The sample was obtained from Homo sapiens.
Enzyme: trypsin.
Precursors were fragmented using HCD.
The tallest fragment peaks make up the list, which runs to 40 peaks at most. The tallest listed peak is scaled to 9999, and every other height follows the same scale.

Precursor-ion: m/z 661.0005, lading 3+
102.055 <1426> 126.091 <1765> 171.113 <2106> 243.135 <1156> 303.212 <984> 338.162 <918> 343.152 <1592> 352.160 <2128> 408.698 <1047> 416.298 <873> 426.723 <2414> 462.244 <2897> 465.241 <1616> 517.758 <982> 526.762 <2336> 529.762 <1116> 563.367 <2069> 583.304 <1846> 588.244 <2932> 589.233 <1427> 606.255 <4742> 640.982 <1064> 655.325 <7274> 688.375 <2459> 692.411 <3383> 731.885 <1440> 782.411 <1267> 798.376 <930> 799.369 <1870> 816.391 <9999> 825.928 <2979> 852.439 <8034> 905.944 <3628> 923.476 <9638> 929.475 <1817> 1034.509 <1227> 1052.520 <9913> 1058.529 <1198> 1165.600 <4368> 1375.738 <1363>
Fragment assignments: 303.212 = y2 +RK | 416.298 = y3 +L | 563.367 = y4 +F | 692.411 = y5 +E | 852.439 = y6 +C(+57.02) | 426.723 = y6^2+ | 923.476 = y7 +A | 462.244 = y7^2+ | 1052.520 = y8 +E | 526.762 = y8^2+ | 1165.600 = y9 +L | 583.304 = y9^2+ | 1375.738 = y11 +PL | 688.375 = y11^2+ | 731.885 = y12^2+ +S | 782.411 = y13^2+ +T | 825.928 = y14^2+ +S | 905.944 = y15^2+ +C(+57.02) | 171.113 = b1 +(+42.01)-K | 606.255 = b5 | 352.160 = b6^2+ +P | 816.391 = b7 +L | 408.698 = b7^2+ | 929.475 = b8 +L | 465.241 = b8^2+ | 1058.529 = b9 +E | 529.762 = b9^2+ | 1034.509 = y8-H2O | 517.758 = y8-H2O^2+ | 588.244 = b5-H2O | 589.233 = b5-NH3 | 343.152 = b6-H2O^2+ | 798.376 = b7-H2O | 799.369 = b7-NH3 | 655.325 = prec-NH3^3+ | 243.135 = int. LE | 102.055 = imm E
Peptide call: (+42.01)-KC(+57.02)STSPLLEAC(+57.02)EFLRK 0.99
Chemical formula: C85H141N23O27S2
Calculated mass: 1979.9809 Da
Error: -0.6 ppm
Explained intensity: 97%
Cleavages seen: 14 of 15
From protein: Lactotransferrin (LTF, P02788)
Position in protein: 695-710
Observed mass: 1979.980 Da
Residues whose order the peaks leave open: R15-K16